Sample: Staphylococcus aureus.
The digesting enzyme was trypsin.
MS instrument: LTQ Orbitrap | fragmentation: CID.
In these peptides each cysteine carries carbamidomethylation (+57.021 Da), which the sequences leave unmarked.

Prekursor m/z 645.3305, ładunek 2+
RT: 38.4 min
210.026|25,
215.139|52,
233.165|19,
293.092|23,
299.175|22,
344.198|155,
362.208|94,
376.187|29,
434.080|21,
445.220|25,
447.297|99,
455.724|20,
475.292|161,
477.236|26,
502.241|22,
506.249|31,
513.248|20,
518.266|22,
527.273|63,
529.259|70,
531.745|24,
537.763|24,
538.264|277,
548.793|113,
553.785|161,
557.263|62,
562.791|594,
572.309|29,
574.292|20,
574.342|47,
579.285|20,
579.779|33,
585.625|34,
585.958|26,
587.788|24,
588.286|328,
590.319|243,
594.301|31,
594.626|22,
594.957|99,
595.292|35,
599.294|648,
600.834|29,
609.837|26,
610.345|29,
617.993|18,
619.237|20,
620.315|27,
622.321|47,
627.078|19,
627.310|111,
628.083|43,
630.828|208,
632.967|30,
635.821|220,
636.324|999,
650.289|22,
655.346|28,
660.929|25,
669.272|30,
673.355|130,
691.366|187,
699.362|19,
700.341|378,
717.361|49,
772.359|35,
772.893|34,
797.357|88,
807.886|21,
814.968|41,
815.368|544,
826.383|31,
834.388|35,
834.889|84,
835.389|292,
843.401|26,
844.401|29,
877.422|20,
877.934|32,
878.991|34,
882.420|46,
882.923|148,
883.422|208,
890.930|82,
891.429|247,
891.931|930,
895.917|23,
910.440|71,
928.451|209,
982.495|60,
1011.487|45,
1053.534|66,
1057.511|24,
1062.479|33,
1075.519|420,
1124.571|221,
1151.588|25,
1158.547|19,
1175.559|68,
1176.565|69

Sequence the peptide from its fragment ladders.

A precursor at m/z 645.3305 with charge 2+ means a neutral mass of 1288.646 Da.

Start at 19.018 (water plus a proton) and follow the y series from the C-terminus:
y ion 445.220: +426.202 = an unassigned stretch
y ion 502.241: +57.021 = G
y ion 599.294: +97.053 = P
y ion 700.341: +101.047 = T
y ion 815.368: +115.027 = D
y ion 928.451: +113.083 = L/I
y ion 1075.519: +147.068 = F
y ion 1176.565: +101.046 = T
Interval from the last y ion to the full peptide (MH+): 113.09 = L/I

The b ladder begins at 1.007 (a proton) and is read from the N-terminus:
b2 215.139: +214.132 = a gap consistent with L/I + T
b3 362.208: +147.069 = F
b4 475.292: +113.084 = L/I
b5 590.319: +115.027 = D
b6 691.366: +101.047 = T
b ion 982.495: +291.129 = a gap consistent with Q + Y
b ion 1053.534: +71.039 = A
b ion 1124.571: +71.037 = A
Subtract the last b ion from the whole peptide (MH+, less water): 147.07 = F

Given the precursor mass, the b ion at 982.495 and the y ion at 445.220 break bonds that are 137.05 apart: H

The spectrum matches ITFLDTPGHAAF, whose calculated mass is 1288.645 Da. The steps do not tell L from I, so the letters chosen there are not shown by the ladders.

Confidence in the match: firm
Marked peaks:
215.139: b2
344.198: b3-H2O
362.208: b3
376.187: internal FLD
445.220: y4
447.297: a4
455.724: y9-H2O(2+)
475.292: b4
477.236: internal TFLD
502.241: y5
518.266: b10-H2O(2+)
527.273: b10(2+)
529.259: y10-H2O(2+)
538.264: y10(2+)
553.785: b11-H2O(2+)
562.791: b11(2+)
572.309: b5-H2O
579.779: y11-H2O(2+)
590.319: b5
599.294: y6
636.324: parent-H2O(2+)
673.355: b6-H2O
691.366: b6
700.341: y7
797.357: y8-H2O
815.368: y8
910.440: y9-H2O
928.451: y9
982.495: b9
1053.534: b10
1057.511: y10-H2O
1075.519: y10
1124.571: b11
1158.547: y11-H2O
1176.565: y11